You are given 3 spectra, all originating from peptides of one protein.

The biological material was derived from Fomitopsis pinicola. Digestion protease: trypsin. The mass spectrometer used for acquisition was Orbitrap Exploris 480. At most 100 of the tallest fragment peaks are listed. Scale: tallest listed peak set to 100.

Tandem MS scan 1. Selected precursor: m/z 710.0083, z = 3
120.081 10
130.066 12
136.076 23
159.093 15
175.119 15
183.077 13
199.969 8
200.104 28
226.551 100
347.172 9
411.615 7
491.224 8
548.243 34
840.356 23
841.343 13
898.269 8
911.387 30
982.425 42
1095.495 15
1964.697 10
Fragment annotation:
imm. F	120.08
imm. Y	136.08
imm. W	159.09
y1	175.12
b2-NH3	183.08
b2	200.10
b3	347.17
y4	491.22
y5	548.24
y7	840.36
y8	911.39
y9	982.43
Best hit: AQFASIWTQLAAEYGSNDR
Probability correct: 99%

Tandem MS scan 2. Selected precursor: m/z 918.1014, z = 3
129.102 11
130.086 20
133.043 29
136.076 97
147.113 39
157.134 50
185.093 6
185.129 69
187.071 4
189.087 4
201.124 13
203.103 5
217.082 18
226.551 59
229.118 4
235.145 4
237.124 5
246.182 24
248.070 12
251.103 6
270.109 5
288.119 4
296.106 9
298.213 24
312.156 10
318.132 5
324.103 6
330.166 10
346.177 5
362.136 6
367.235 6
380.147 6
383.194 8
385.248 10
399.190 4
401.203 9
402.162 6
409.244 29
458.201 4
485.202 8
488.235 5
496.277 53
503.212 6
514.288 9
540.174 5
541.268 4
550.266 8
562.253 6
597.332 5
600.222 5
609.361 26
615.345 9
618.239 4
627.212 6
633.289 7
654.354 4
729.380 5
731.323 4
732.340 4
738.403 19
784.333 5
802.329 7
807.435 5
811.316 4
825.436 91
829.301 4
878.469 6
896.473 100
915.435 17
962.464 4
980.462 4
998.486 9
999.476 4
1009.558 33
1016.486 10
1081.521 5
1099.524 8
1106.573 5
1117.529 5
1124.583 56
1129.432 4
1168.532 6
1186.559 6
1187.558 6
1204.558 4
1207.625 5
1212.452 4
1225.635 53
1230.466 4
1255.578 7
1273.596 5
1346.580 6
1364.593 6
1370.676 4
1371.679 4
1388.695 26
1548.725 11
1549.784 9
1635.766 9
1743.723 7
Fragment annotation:
y1-H2O	129.10
y1-NH3	130.09
imm. C(cam)	133.04
imm. Y	136.08
y1	147.11
a2	157.13
TT-H2O internal	185.09
b2	185.13
GE internal	187.07
TS internal	189.09
LS internal	201.12
TT internal	203.10
SE internal	217.08
DL internal	229.12
y2	246.18
SC(cam) internal	248.07
SY internal	251.10
ETG-H2O internal	270.11
ETG internal	288.12
C(cam)Y-CO internal	296.11
b3	298.21
LSE-H2O internal	312.16
SET internal	318.13
C(cam)Y internal	324.10
LSE internal	330.17
YTD-H2O internal	362.14
b4-H2O	367.24
YTD internal	380.15
b4	385.25
TDLA internal	401.20
y3	409.24
y4	496.28
b5	514.29
C(cam)YTD internal	540.17
y5	609.36
b8	729.38
y6	738.40
y7	825.44
y8-H2O	878.47
y8	896.47
b10	915.44
b11-H2O	998.49
y9	1009.56
b11	1016.49
b12-H2O	1099.52
y10-H2O	1106.57
b12	1117.53
y10	1124.58
b13-H2O	1186.56
b13-H2O 13C	1187.56
y11-H2O	1207.63
y11	1225.64
b14-H2O	1346.58
b14	1364.59
y12-H2O	1370.68
y12-NH3	1371.68
y12	1388.70
y13	1548.73
y14	1635.77
Best hit: AILSETGGGETTSC(cam)YTDLASELSYVK
Probability correct: 99%

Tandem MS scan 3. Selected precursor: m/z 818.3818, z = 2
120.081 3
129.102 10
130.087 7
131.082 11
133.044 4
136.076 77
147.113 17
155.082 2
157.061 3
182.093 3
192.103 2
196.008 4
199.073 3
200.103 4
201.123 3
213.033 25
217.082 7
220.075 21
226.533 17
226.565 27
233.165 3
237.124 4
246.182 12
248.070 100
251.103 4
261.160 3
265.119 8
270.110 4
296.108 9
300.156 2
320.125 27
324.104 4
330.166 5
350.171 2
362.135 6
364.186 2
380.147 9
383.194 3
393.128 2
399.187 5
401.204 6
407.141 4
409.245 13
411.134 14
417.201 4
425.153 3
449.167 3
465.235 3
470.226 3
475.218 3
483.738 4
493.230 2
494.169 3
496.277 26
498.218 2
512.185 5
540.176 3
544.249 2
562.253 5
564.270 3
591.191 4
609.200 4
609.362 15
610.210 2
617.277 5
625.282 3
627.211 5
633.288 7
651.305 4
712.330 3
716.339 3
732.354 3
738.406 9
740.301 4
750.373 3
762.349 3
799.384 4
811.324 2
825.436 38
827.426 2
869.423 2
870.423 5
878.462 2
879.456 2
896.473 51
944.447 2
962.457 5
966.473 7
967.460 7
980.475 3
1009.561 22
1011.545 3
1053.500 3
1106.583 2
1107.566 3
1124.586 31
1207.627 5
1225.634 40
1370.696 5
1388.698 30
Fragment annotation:
y1-H2O	129.10
y1-NH3	130.09
imm. C(cam)	133.04
imm. Y	136.08
y1	147.11
TD-H2O internal	199.07
LS internal	201.12
TD internal	217.08
a2	220.08
YT-CO internal	237.12
y2	246.18
b2	248.07
SY internal	251.10
YT internal	265.12
C(cam)Y-CO internal	296.11
DLA internal	300.16
C(cam)Y internal	324.10
TDL internal	330.17
SYV internal	350.17
YTD-H2O internal	362.14
LSY internal	364.19
YTD internal	380.15
TDLA internal	401.20
C(cam)YT-H2O internal	407.14
y3	409.25
b3	411.13
SELS internal	417.20
C(cam)YT internal	425.15
YTDL internal	493.23
b4-H2O	494.17
y4	496.28
b4	512.19
C(cam)YTD internal	540.18
b5-H2O	609.20
y5	609.36
b5	627.21
y6	738.41
b7	811.32
y7	825.44
y8-H2O	878.46
y8	896.47
y9	1009.56
y10-H2O	1106.58
y10-NH3	1107.57
y10	1124.59
y11-H2O	1207.63
y11	1225.63
y12-H2O	1370.70
y12	1388.70
Best hit: SC(cam)YTDLASELSYVK
Probability correct: 99%

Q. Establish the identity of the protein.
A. cellulase (FOMPIDRAFT_100175, S8EE09, Fomitopsis schrenkii).

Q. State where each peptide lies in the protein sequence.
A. AQFASIWTQLAAEYGSNDR (133-151), AILSETGGGETTSCYTDLASELSYVK (264-289), SCYTDLASELSYVK (276-289).

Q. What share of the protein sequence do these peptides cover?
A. The covered part amounts to 45 of 335 residues (13%).